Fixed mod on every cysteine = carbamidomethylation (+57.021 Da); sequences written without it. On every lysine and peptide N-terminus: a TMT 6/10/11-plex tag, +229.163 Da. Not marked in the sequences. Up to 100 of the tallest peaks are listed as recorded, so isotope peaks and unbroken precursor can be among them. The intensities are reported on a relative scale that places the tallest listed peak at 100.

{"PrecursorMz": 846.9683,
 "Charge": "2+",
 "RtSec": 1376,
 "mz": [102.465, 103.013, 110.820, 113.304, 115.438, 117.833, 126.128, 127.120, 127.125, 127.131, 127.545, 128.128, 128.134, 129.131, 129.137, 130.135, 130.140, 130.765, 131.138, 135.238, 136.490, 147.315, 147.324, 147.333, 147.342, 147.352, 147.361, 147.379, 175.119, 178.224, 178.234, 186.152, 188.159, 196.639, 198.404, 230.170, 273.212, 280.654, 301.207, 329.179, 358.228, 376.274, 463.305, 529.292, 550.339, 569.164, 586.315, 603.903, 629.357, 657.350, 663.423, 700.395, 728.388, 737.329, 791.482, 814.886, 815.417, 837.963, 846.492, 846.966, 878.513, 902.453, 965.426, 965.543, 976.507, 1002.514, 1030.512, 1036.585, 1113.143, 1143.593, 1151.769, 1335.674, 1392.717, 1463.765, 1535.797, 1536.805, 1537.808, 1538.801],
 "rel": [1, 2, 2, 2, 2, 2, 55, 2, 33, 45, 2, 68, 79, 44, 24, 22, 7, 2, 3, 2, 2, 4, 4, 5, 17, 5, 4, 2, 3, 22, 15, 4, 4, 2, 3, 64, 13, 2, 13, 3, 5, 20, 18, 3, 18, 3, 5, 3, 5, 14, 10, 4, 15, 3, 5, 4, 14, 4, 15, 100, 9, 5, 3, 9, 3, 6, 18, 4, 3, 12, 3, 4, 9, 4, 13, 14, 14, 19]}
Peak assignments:
ion	m/z
reporter ion	126.128
reporter ion	127.120
reporter ion	127.125
reporter ion	127.131
reporter ion	128.128
reporter ion	128.134
reporter ion	129.131
reporter ion	129.137
reporter ion	130.135
reporter ion	130.140
reporter ion	131.138
cleaved tag	230.170
a1	273.212
b1	301.207
internal-SQL	329.179
b2	358.228
y1	376.274
y2	463.305
b5	529.292
y3	550.339
b6	586.315
a7	629.357
b7	657.350
y4	663.423
a8	700.395
b8	728.388
y5	791.482
b9	815.417
precursor-H2O 2+	837.963
precursor 2+	846.966
y6	878.513
b10	902.453
y7	965.543
a11	1002.514
b11	1030.512
y8	1036.585
b12	1143.593
y14	1392.717
Rank 1: AGGGGGAASSQLSSK 0.99
Modified residues: only the fixed ones | Molecular formula: C64[13C]8H123N19[15N]2O25 | Theoretical neutral mass: 1691.9208 Da | Error: +0.7 ppm | Bonds covered: 12 of 14 | Neutral mass: 1691.922 Da | Order not shown by the fragments: none

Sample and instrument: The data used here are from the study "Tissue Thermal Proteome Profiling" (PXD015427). Material from Rattus norvegicus was analysed. Digest: trypsin. Spectra were acquired by HCD fragmentation; the instrument was Q Exactive.